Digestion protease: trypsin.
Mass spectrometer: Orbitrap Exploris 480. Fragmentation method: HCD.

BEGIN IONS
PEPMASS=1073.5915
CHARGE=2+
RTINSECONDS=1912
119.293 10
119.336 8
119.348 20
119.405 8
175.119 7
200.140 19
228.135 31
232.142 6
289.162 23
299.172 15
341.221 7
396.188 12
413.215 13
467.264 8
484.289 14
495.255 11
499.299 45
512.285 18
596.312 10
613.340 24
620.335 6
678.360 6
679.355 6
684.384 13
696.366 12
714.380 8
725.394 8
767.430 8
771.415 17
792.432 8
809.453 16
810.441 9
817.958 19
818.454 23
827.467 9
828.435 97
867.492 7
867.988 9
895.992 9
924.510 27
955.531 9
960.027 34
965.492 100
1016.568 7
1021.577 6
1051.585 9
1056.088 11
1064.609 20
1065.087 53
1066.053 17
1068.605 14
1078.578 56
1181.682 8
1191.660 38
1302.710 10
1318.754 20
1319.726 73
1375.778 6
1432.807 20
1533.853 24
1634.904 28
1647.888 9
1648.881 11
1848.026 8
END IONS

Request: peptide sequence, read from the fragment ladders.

The precursor is at m/z 1073.5915, its charge is 2+, and its neutral mass is 2145.168 Da.

With water plus a proton (19.018) as the starting point, the y ladder from the C-terminus reads:
y1 175.119: +156.101 = R
y2 232.142: +57.023 = G
y3 289.162: +57.020 = G
y5 499.299: +210.137 = possibly L/I + P
y7 684.384: +185.085 = possibly A + N, or G + Q
y8 771.415: +87.031 = S
y9 828.435: +57.020 = G
y10 965.492: +137.057 = H
y11 1078.578: +113.086 = L/I
y12 1191.660: +113.082 = L/I
y13 1319.726: +128.066 = Q
y14 1432.807: +113.081 = L/I
y16 1634.904: +202.097 = possibly A + M, or C + V, or T + T
y(n) 1848.026: +213.122 = possibly G + R, or N + V
Interval from the last y ion to the full peptide (MH+): 298.15 = an open gap

The b series is read from the N-terminus and starts from a proton (1.007):
b2 228.135: +227.128 = possibly A + R, or L/I + N, or Q + V
b3 299.172: +71.037 = A
b(n) 413.215: +114.043 = tentatively N, or G + G
b(n) 512.285: +99.070 = V
b(n) 613.340: +101.055 = T
b(n) 714.380: +101.040 = T
b(n) 827.467: +113.087 = L/I
b(n) 955.531: +128.064 = Q
b(n) 1068.605: +113.074 = L/I
b(n) 1181.682: +113.077 = L/I
b(n) 1318.754: +137.072 = H
b(n) 1375.778: +57.024 = G
b(n) 1533.853: +158.075 = possibly A + S, or G + T
b(n) 1647.888: +114.035 = N

Given the precursor mass, the b ion at 1533.853 and the y ion at 684.384 break bonds that are 71.05 apart: A

So far the sequence reads [gap 227.128]A[gap 114.043]VTTLQLLHGSAN[gap 210.137]GGR, with masses in place of the unread parts. L stands for leucine or isoleucine, which have the same mass.

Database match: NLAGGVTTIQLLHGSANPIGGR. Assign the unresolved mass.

227.128 = NL (calculated 227.127)
114.043 = GG (calculated 114.043)
210.137 = PI (calculated 210.137)
Total: 2145.165 Da calculated, 2145.168 Da from the precursor.

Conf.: 0.99
Assignments:
175.119 → y1 +R
232.142 → y2 +G
289.162 → y3 +G
499.299 → y5 +PI
684.384 → y7 +AN
771.415 → y8 +S
828.435 → y9 +G
965.492 → y10 +H
1078.578 → y11 +L
1191.660 → y12 +L
1319.726 → y13 +Q
1432.807 → y14 +I
1634.904 → y16 +TT
817.958 → y16(2+)
867.492 → y17(2+) +V
895.992 → y18(2+) +G
1848.026 → y19 +G
924.510 → y19(2+)
960.027 → y20(2+) +A
1016.568 → y21(2+) +L
228.135 → b2 +NL
299.172 → b3 +A
413.215 → b5 +GG
512.285 → b6 +V
613.340 → b7 +T
714.380 → b8 +T
827.467 → b9 +I
955.531 → b10 +Q
1068.605 → b11 +L
1181.682 → b12 +L
1318.754 → b13 +H
1375.778 → b14 +G
1533.853 → b16 +SA
767.430 → b16(2+)
1647.888 → b17 +N
1302.710 → y13-NH3
396.188 → b5-NH3
495.255 → b6-NH3
596.312 → b7-NH3
696.366 → b8-H2O
809.453 → b9-H2O
810.441 → b9-NH3
1051.585 → b11-NH3
200.140 → a2
484.289 → a6
1065.087 → precursor-NH3(2+)
818.454 → y16(2+) isotope
867.988 → y17(2+) isotope
1648.881 → b17 isotope